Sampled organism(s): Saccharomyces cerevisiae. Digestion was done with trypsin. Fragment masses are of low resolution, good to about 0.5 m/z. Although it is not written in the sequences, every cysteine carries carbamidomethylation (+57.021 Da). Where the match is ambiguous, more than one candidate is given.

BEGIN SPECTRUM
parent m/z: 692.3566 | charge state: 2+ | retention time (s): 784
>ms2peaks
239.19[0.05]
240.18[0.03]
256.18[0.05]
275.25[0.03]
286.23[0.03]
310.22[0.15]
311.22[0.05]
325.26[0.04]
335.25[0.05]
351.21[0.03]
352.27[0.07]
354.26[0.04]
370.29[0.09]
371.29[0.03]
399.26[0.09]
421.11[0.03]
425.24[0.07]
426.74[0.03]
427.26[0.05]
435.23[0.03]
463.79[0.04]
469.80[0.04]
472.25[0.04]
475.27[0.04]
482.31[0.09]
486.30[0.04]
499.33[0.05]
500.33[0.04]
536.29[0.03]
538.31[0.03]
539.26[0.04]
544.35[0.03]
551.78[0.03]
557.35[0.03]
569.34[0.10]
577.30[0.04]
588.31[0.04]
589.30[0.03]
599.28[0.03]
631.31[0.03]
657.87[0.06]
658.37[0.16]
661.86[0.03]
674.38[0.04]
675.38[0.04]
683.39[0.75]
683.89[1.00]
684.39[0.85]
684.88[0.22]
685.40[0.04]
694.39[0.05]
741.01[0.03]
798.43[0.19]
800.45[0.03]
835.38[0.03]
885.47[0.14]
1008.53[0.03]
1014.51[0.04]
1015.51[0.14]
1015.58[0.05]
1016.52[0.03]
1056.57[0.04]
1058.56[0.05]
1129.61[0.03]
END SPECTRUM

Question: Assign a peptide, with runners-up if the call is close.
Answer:
1. QKLESPLYDYK, 90%

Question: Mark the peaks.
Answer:
m/z 239.19: b_2-H2O
m/z 310.22: y_2
m/z 351.21: y_5++
m/z 352.27: b_3-H2O
m/z 370.29: b_3
m/z 425.24: y_3
m/z 482.31: b_4-NH3
m/z 499.33: b_4
m/z 569.34: b_5-NH3
m/z 588.31: y_4
m/z 798.43: y_6
m/z 885.47: y_7
m/z 1014.51: y_8
m/z 1056.57: b_9-H2O

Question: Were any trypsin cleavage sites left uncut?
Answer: 1 found, after K2.